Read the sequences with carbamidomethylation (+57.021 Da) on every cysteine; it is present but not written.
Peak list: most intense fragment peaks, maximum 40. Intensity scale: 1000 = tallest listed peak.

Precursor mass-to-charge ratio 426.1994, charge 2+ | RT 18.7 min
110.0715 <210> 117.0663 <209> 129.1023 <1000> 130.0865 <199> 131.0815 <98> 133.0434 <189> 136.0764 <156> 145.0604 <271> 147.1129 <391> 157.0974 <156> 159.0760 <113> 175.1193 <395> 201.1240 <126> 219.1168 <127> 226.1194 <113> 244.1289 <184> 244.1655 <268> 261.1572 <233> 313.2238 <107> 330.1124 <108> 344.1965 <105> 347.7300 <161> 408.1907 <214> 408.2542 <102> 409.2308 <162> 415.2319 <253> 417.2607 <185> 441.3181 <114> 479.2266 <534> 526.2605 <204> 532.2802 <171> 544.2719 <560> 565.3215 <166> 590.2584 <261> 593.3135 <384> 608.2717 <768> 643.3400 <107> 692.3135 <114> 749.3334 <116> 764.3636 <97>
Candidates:
- SGVEAM(+15.99)NK - 99%
Molecular formula: C33H58N10O14S | Mass error: -1.4 ppm | Bond coverage: 7 of 7 | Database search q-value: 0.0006
Fragment matches:
129.1023	y1-18
608.2717	y5
544.2719	y5-64
479.2266	y4
147.1129	y1
145.0604	b2
590.2584	y5-18
415.2319	y4-64
261.1572	y2
408.1907	y3
117.0663	a2
130.0865	y1-17
244.1289	b3
226.1194	b3-18
643.3400	y6-64
764.3636	y7

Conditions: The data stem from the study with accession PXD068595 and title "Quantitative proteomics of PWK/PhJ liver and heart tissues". The analysed material came from Mus musculus. Study of the PWK/PhJ mouse as a model of diet-induced steatohepatitis with cardiac dysfunction. Male and female mice housed at thermoneutral or room temperature were fed chow or Western diet, and liver and heart tissues were profiled by label-free proteomics. Experimental condition: strain: PWK/PhJ; material: heart. Protein cleavage by trypsin. MS instrument: Orbitrap Exploris 480 | fragmentation: HCD.